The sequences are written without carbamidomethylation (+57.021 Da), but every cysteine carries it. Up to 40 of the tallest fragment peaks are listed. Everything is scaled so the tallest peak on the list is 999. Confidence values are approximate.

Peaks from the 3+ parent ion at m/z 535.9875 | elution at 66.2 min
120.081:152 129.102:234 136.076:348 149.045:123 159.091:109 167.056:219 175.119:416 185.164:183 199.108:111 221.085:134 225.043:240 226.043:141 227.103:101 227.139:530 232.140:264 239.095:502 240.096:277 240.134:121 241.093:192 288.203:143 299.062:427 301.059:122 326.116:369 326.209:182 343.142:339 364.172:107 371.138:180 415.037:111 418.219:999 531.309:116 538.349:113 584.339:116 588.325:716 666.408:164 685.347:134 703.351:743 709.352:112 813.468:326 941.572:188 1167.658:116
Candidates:
  (ac)-ALVLPEKFQHILR (secure)
Mods: acetylation on the N-terminus; Bond coverage: 9 of 12
Annotated peaks: {"b2": 227.139, "y1": 175.119, "y6": 813.468, "y7": 941.572, "b3": 326.209, "y5": 666.408, "imm. F": 120.081, "y2": 288.203, "y9 2+": 584.339, "y9": 1167.658, "y4": 538.349}

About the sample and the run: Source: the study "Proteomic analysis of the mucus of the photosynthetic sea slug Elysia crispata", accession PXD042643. Species: Elysia crispata. Conditions of this sample: material: mucus; time: adult. Digestion: trypsin. The mass spectrometer used was Q Exactive, with HCD as the fragmentation method.